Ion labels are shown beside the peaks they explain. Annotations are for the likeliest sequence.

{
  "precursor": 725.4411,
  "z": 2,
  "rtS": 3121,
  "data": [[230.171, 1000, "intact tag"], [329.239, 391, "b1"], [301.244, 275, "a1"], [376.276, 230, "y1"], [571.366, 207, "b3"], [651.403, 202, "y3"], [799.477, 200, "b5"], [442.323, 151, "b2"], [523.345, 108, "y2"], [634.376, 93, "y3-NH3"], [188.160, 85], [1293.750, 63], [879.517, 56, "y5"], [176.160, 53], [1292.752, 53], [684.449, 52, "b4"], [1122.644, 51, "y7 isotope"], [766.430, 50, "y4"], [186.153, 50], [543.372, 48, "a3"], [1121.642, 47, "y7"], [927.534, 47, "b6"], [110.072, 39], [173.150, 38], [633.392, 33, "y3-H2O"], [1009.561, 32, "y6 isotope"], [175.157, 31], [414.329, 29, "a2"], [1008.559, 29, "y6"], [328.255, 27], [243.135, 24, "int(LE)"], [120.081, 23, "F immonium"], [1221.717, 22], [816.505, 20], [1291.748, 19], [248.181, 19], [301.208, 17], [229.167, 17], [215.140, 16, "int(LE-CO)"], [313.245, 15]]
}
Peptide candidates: {"[+229.1629]-VLELDQFK[+229.1629]": 0.99}
Modifications: a TMT 6/10/11-plex tag on the N-terminus and a TMT 6/10/11-plex tag on K8 | Formula: C62[13C]8H114N12[15N]2O18 | Precursor error: +2.2 ppm | Explained intensity: 86% | Backbone bonds with an ion: 7 of 7 | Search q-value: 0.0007 | From protein: X-ray repair cross-complementing protein 6 (Xrcc6, P23475) | Residues: 114-121

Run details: The sample was sourced from Mus musculus. Conditions of this sample: strain: C57BL/6 background; material: tibialis anterior muscle; health: mixed: healthy and Duchenne muscular dystrophy models; time: 80 weeks of age; multiplexed genotypes: wild type, mdx, mdx52 (3 mice each); fraction: IEF fraction 43. The digesting enzyme was trypsin. Peptides were fragmented with HCD and the spectra were recorded on Q Exactive.